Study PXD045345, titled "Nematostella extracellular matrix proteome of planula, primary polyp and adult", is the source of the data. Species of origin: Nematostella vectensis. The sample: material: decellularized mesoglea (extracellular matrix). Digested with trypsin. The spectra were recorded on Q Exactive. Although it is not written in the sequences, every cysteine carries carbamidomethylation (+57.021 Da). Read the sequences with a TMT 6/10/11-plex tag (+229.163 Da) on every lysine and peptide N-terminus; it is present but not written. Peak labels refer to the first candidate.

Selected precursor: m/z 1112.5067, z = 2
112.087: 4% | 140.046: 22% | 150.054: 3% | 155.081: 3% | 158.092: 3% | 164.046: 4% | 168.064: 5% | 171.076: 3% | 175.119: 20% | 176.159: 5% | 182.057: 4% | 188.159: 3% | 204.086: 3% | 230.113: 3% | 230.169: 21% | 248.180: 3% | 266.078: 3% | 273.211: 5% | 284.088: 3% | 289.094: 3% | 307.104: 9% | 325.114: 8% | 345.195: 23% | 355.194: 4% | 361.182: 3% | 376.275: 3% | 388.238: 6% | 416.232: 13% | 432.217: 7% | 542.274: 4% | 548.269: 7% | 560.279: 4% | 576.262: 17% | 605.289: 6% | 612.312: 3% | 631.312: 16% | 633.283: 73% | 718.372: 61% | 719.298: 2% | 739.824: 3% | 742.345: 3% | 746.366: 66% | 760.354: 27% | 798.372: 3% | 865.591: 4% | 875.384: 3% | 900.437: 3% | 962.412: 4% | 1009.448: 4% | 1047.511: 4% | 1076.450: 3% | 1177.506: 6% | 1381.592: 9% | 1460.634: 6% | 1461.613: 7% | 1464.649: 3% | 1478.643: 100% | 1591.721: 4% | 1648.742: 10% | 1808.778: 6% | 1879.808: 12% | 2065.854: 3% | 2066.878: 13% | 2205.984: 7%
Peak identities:
- 175.119: y1 +R
- 361.182: y3 +GE
- 432.217: y4 +A
- 560.279: y5 +Q
- 631.312: y6 +A
- 760.354: y7 +E
- 875.384: y8 +D
- 962.412: y9 +S
- 1076.450: y10 +N
- 1177.506: y11 +T
- 1381.592: y13 +GF
- 1478.643: y14 +P
- 739.824: y14^2
- 1591.721: y15 +I
- 1648.742: y16 +G
- 1808.778: y17 +C
- 1879.808: y18 +A
- 345.195: b1 +D
- 416.232: b2 +A
- 576.262: b3 +C
- 633.283: b4 +G
- 746.366: b5 +I
- 900.437: b7 +PG
- 1047.511: b8 +F
- 1464.649: b12
- 158.092: y1-NH3
- 742.345: y7-H2O
- 1460.634: y14-H2O
- 1461.613: y14-NH3
- 388.238: a2
- 548.269: a3
- 605.289: a4
- 718.372: a5
- 155.081: int. PG
- 289.094: int. ACG
- 112.087: immonium R-NH3
- 230.169: intact tag
Top hit: DACGIPGFTNSDEAQAGER [almost certain]
Elemental formula: C88[13C]4H143N26[15N]O35S; Intensity explained: 81%; Bonds covered: 17 of 18; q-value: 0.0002; Protein match: Gamma-soluble NSF attachment protein (NEMVEDRAFT_v1g245363, A7SHU4); Position in protein: 222-240; Observed mass: 2222.999 Da; Stretches of unproven order: G17-E18